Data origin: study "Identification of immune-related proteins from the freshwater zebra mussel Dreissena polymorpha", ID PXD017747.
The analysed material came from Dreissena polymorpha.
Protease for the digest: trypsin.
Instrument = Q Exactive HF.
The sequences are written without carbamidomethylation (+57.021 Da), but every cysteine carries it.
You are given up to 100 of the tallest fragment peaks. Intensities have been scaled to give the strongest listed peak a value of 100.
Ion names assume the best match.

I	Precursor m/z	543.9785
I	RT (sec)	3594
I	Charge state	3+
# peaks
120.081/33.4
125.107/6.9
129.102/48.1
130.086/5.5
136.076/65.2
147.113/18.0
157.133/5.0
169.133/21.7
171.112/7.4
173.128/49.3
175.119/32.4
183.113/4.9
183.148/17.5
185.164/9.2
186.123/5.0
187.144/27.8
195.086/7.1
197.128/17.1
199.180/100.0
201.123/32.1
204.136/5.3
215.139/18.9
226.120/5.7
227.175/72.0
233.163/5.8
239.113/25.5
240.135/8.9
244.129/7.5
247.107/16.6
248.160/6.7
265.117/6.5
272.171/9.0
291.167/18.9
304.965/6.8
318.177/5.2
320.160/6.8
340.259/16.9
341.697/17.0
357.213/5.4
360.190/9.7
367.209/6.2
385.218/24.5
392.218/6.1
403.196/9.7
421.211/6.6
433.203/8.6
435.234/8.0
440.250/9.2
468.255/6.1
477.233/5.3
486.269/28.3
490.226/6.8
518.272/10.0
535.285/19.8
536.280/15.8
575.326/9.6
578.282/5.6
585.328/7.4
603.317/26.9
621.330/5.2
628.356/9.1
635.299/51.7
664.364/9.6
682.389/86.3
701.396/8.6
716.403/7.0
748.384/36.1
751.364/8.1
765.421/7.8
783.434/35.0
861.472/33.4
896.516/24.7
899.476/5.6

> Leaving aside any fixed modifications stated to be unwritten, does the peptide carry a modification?
None.

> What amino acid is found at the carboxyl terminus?
Lysine, symbol K.

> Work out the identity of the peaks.
m/z 682.389: y6
m/z 136.076: imm. Y
m/z 173.128: a2
m/z 129.102: y1-18
m/z 783.434: y7
m/z 201.123: b2
m/z 486.269: y4
m/z 603.317: b6-18
m/z 896.516: y8
m/z 385.218: y3
m/z 147.113: y1
m/z 341.697: y6^2
m/z 536.280: int(PVTHT)
m/z 440.250: y8-17^2
m/z 628.356: y11-18^2
m/z 240.135: b3-18
m/z 435.234: int(PVTH)
m/z 765.421: y7-18
m/z 244.129: int(SGV)
m/z 585.328: y5
m/z 716.403: b7-18
m/z 320.160: int(GVY)
m/z 248.160: y2
m/z 421.211: int(GVYT)
m/z 367.209: y3-18
m/z 468.255: y4-18
m/z 392.218: y7^2
m/z 226.120: int(SGV-18)
m/z 130.086: y1-17
m/z 357.213: b4
m/z 621.330: b6
m/z 183.113: b2-18

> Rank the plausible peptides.
#1 LSGVYTIITPVTHTK - 99%

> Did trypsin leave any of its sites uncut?
Count: 0.

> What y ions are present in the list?
y1, y2, y3, y4, y5, y6, y7 and y8.

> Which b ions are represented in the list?
b2, b4 and b6.

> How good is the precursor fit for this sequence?
From the calculated m/z, 543.9785, an error of -0.1 ppm follows.